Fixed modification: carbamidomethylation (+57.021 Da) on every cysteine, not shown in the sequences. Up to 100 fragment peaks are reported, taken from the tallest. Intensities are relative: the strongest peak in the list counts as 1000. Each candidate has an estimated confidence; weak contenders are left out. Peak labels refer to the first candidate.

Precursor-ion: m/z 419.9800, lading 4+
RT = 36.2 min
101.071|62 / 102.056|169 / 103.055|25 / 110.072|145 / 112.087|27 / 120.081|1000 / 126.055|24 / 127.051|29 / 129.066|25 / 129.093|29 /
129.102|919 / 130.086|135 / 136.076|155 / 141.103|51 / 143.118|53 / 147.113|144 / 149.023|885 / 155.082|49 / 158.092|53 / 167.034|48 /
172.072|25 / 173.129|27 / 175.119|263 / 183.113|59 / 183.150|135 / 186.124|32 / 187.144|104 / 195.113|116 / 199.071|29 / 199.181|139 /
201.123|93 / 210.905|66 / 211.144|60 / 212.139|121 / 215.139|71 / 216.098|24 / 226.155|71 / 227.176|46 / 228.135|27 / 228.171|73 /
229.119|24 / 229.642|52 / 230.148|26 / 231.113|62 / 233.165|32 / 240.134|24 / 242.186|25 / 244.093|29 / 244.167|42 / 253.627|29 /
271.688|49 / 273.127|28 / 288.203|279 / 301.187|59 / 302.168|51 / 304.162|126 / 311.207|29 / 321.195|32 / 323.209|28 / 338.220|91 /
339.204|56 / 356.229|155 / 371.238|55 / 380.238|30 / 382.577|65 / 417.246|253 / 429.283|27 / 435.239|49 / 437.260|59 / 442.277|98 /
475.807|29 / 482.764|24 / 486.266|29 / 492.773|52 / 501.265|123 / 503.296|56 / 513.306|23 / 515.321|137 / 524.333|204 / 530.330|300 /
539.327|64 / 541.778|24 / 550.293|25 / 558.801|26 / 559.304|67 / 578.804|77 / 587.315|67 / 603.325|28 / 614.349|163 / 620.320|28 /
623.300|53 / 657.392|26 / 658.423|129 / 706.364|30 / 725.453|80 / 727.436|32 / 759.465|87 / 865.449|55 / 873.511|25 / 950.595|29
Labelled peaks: 175.119 is y1 +R | 288.203 is y2 +L | 417.246 is y3 +E | 530.330 is y4 +L | 658.423 is y5 +K | 759.465 is y6 +T | 380.238 is y6²⁺ | 873.511 is y7 +N | 437.260 is y7²⁺ | 228.171 is b2 +KV | 356.229 is b3 +Q | 503.296 is b4 +F | 158.092 is y1-NH3 | 513.306 is y4-NH3 | 371.238 is y6-H2O²⁺ | 492.773 is y8-H2O²⁺ | 550.293 is y9-H2O²⁺ | 578.804 is y10-H2O²⁺ | 211.144 is b2-NH3 | 338.220 is b3-H2O | 339.204 is b3-NH3 | 486.266 is b4-NH3 | 101.071 is Q immonium | 102.056 is E immonium | 112.087 is R-NH3 immonium | 120.081 is F immonium
Suggested sequence: KVQFGN(deam)ENTKLELR
Confidence: 80%
Other contenders: KVQFGNENTKLELR isolated at M+1 (prob. 15%)
Either deamidation, or the instrument picked a heavier isotope.
Source protein: RNA-binding protein 26 (RBM26, Q5T8P6)
Measured neutral mass: 1675.891 Da

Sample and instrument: Species sampled: Homo sapiens. The sample: material: peripheral blood mononuclear cells; treatment: inflammatory stimulation plus dexamethasone; extract: nuclear proteins; method: Q Exactive LC-MS/MS. The proteins underwent trypsin digestion. Peptide fragmentation: HCD.